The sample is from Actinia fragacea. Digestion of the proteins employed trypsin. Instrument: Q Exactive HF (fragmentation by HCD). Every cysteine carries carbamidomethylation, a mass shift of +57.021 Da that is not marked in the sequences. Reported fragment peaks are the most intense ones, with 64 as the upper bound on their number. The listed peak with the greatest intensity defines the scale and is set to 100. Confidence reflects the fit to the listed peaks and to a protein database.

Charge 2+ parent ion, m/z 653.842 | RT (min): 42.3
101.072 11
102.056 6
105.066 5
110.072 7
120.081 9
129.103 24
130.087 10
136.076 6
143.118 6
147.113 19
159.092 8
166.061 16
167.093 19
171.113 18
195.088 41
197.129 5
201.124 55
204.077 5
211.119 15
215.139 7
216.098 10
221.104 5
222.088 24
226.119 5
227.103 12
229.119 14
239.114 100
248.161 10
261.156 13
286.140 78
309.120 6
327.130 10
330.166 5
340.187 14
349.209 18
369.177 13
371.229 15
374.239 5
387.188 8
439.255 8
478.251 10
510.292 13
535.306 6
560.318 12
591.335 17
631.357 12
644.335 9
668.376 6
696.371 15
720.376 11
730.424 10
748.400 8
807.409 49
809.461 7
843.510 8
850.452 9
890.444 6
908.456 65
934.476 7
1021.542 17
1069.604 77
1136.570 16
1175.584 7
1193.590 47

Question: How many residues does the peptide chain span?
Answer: Residues: 12.

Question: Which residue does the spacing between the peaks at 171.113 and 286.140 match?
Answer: Peak-to-peak difference 115.027; matches aspartate (D), residue mass 115.027.

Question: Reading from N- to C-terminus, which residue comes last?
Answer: Lysine (K).

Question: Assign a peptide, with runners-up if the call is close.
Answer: IGDLTSELETTK (confident)

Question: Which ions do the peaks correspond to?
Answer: imm. E = 102.056; y1-H2O = 129.103; y1-NH3 = 130.087; a2 = 143.118; y1 = 147.113; b2 = 171.113; y2 = 248.161; b3 = 286.140; int. DLT = 330.166; y3 = 349.209; int. GDLT = 387.188; y4 = 478.251; y5 = 591.335; y6 = 720.376; y7 = 807.409; y8-H2O = 890.444; y8 = 908.456; y9 = 1021.542; y10 = 1136.570; y11-H2O = 1175.584; y11 = 1193.590

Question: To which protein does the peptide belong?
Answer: Major antigen-like (LOC116302482, A0A6P8ILJ0, Actinia tenebrosa), residues 422 to 433.

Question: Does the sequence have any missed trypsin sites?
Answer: Missed cleavages: none.

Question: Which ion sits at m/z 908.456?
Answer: The identity of the m/z 908.456 peak is y8: the last 8 residues (TSELETTK), charge 1+.